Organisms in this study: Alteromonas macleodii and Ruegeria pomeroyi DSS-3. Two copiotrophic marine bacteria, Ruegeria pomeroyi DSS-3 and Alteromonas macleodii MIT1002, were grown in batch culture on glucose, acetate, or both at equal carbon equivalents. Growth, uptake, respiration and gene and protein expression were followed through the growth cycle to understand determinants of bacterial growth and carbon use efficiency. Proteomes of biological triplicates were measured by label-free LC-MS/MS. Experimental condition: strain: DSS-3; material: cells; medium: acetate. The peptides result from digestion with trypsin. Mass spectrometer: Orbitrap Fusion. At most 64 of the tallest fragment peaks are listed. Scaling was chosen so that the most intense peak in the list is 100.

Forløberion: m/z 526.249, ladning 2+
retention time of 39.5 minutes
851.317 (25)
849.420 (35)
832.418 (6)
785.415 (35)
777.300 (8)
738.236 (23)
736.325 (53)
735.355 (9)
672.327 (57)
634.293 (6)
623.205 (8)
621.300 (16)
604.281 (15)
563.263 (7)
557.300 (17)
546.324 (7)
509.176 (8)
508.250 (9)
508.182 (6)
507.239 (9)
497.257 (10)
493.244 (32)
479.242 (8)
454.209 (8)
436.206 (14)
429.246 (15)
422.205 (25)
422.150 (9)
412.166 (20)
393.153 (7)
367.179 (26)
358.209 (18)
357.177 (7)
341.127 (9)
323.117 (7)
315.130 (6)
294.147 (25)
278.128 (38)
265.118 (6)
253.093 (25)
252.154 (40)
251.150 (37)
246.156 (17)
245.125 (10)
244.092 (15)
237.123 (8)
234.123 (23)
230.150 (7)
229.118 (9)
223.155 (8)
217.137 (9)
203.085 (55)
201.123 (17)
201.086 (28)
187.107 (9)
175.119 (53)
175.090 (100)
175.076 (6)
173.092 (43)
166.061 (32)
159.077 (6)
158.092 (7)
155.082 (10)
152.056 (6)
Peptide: AMIDQAGAM[+15.9949]K
Confidence: 99%
Mods: oxidation on M9; Formula: C42H74N12O15S2; Monoisotopic mass: 1050.4838 Da; Intensity explained: 42%; Backbone bonds with an ion: 6 of 9; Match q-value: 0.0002; Source protein: Ornithine carbamoyltransferase (argF, Q5LUT9); Taxon: Ruegeria pomeroyi; Neutral mass: 1050.483 Da; Order taken from the database: A1-M2, G7-A8, M9-K10
Assigned peaks:
851.317 (25) n/a
849.420 (35) y8
832.418 (6) n/a
785.415 (35) y8-CH4SO
777.300 (8) n/a
738.236 (23) n/a
736.325 (53) y7
735.355 (9) n/a
672.327 (57) y7-CH4SO
634.293 (6) n/a
623.205 (8) n/a
621.300 (16) y6
604.281 (15) y6-NH3
563.263 (7) n/a
557.300 (17) y6-CH4SO
546.324 (7) n/a
509.176 (8) n/a
508.250 (9) n/a
508.182 (6) n/a
507.239 (9) n/a
497.257 (10) n/a
493.244 (32) y5
479.242 (8) n/a
454.209 (8) n/a
436.206 (14) n/a
429.246 (15) y5-CH4SO
422.205 (25) y4
422.150 (9) n/a
412.166 (20) n/a
393.153 (7) n/a
367.179 (26) n/a
358.209 (18) y4-CH4SO
357.177 (7) int IDQ
341.127 (9) n/a
323.117 (7) n/a
315.130 (6) int DQA
294.147 (25) y2
278.128 (38) n/a
265.118 (6) n/a
253.093 (25) n/a
252.154 (40) n/a
251.150 (37) n/a
246.156 (17) n/a
245.125 (10) n/a
244.092 (15) n/a
237.123 (8) n/a
234.123 (23) n/a
230.150 (7) y2-CH4SO
229.118 (9) n/a
223.155 (8) n/a
217.137 (9) n/a
203.085 (55) b2
201.123 (17) n/a
201.086 (28) n/a
187.107 (9) n/a
175.119 (53) n/a
175.090 (100) a2
175.076 (6) n/a
173.092 (43) n/a
166.061 (32) n/a
159.077 (6) n/a
158.092 (7) n/a
155.082 (10) n/a
152.056 (6) n/a